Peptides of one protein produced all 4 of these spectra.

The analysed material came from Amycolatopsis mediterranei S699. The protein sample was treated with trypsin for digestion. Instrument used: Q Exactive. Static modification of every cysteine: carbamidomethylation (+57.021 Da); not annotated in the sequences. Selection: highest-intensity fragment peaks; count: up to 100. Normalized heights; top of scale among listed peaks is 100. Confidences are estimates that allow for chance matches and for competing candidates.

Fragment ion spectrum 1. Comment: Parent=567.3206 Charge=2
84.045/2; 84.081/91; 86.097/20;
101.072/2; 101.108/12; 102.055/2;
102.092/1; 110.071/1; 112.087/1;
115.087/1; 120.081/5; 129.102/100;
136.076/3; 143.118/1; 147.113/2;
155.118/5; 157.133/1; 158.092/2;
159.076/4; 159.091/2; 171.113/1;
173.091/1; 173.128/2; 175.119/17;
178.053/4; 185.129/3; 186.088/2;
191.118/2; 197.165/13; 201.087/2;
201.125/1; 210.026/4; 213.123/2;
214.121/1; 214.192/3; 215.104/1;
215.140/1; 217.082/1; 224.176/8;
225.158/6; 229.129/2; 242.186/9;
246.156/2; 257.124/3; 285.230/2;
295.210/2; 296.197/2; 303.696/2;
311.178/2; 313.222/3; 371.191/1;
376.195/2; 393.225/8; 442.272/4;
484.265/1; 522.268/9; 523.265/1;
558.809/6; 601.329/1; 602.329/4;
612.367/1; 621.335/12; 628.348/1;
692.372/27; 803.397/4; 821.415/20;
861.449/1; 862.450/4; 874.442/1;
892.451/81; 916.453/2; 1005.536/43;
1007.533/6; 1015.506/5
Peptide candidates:
1. KLAEAVEFAR [confident, 99%]
Fragment matches: 84.05 -> immonium E-H2O | 84.08 -> immonium K-NH3 | 86.10 -> immonium L/I | 101.11 -> a1 | 102.06 -> immonium E | 112.09 -> immonium R-NH3 | 120.08 -> immonium F | 143.12 -> internal AV-CO | 157.13 -> internal LA-CO | 158.09 -> y1-NH3 | 171.11 -> internal AV | 173.09 -> internal AE-CO | 175.12 -> y1 | 185.13 -> internal LA | 201.09 -> internal AE | 214.19 -> a2 | 224.18 -> b2-H2O | 225.16 -> b2-NH3 | 229.13 -> y2-NH3 | 242.19 -> b2 | 246.16 -> y2 | 285.23 -> a3 | 295.21 -> b3-H2O | 296.20 -> b3-NH3 | 313.22 -> b3 | 371.19 -> internal AEAV | 376.20 -> y3-NH3 | 393.23 -> y3 | 522.27 -> y4 | 558.81 -> parent-NH3++ | 612.37 -> b6 | 621.34 -> y5 | 692.37 -> y6 | 803.40 -> y7-H2O | 821.42 -> y7 | 874.44 -> y8-H2O | 892.45 -> y8 | 1005.54 -> y9

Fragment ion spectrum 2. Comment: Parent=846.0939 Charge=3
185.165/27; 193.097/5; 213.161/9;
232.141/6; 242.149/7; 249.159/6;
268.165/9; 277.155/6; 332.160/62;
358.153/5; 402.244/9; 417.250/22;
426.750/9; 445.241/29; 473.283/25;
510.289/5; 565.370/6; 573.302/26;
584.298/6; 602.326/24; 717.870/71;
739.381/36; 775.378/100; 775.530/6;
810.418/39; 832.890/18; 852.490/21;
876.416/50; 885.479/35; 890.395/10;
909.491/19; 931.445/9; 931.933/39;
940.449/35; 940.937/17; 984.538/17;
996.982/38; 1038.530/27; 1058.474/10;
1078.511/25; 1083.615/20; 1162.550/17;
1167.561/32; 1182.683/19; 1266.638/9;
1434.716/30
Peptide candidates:
1. LVPAYLQSDDPAVEEVAHEAGLGR [confident, 99%]
Fragment matches: 185.17 -> a2 | 213.16 -> b2 | 232.14 -> y2 | 242.15 -> internal LQ | 249.16 -> internal YL-CO | 268.17 -> internal VPA | 277.16 -> internal YL | 332.16 -> internal PAY | 402.24 -> y4 | 445.24 -> internal PAYL | 473.28 -> y5 | 573.30 -> internal PAYLQ | 584.30 -> y11++ | 602.33 -> y6 | 717.87 -> y14++ | 739.38 -> y7 | 775.38 -> y15++ | 810.42 -> y8 | 832.89 -> y16++ | 876.42 -> y17++ | 909.49 -> y9 | 931.45 -> y18-H2O++ | 931.93 -> y18-NH3++ | 940.45 -> y18++ | 996.98 -> y19++ | 1038.53 -> y10 | 1078.51 -> y20++ | 1162.55 -> y22++ | 1167.56 -> y11 | 1266.64 -> y12 | 1434.72 -> y14

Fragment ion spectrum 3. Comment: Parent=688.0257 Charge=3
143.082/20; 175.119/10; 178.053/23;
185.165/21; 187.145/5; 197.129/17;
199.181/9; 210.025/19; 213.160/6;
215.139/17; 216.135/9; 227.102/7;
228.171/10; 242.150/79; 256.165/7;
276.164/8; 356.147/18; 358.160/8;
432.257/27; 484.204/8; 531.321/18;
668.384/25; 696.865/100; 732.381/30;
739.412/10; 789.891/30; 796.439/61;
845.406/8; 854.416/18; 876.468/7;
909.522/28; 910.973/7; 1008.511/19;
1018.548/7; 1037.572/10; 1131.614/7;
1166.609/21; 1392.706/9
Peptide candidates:
1. AAVLEDAPEEQLGAHVGVTR [confident, 99%]
Fragment matches: 143.08 -> b2 | 175.12 -> y1 | 185.17 -> internal VL-CO | 213.16 -> internal VL | 227.10 -> internal PE | 242.15 -> b3 | 256.17 -> internal VGV | 276.16 -> y2 | 356.15 -> internal PEE | 358.16 -> internal LED | 432.26 -> y4 | 484.20 -> internal PEEQ | 531.32 -> y5 | 668.38 -> y6 | 696.87 -> y13++ | 732.38 -> y14++ | 739.41 -> y7 | 789.89 -> y15++ | 796.44 -> y8 | 845.41 -> y16-H2O++ | 854.42 -> y16++ | 909.52 -> y9 | 910.97 -> y17++ | 1037.57 -> y10 | 1166.61 -> y11 | 1392.71 -> y13

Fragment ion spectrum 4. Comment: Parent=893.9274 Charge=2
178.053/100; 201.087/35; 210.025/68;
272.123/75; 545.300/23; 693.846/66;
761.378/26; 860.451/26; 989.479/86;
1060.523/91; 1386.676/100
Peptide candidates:
1. AEAEPTQAEVTDAAEVR [confident, 99%]
Fragment matches: 201.09 -> b2 | 272.12 -> b3 | 545.30 -> y5 | 693.85 -> y13++ | 761.38 -> y7 | 860.45 -> y8 | 989.48 -> y9 | 1060.52 -> y10 | 1386.68 -> y13

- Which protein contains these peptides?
  DUF3027 domain-containing protein (RAM_43555, A0A9R0P6D2).

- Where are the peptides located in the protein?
  KLAEAVEFAR (15-24), AAVLEDAPEEQLGAHVGVTR (25-44), LVPAYLQSDDPAVEEVAHEAGLGR (125-148), AEAEPTQAEVTDAAEVR (401-417).

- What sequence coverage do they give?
  12% of the protein: 71 of 596 residues.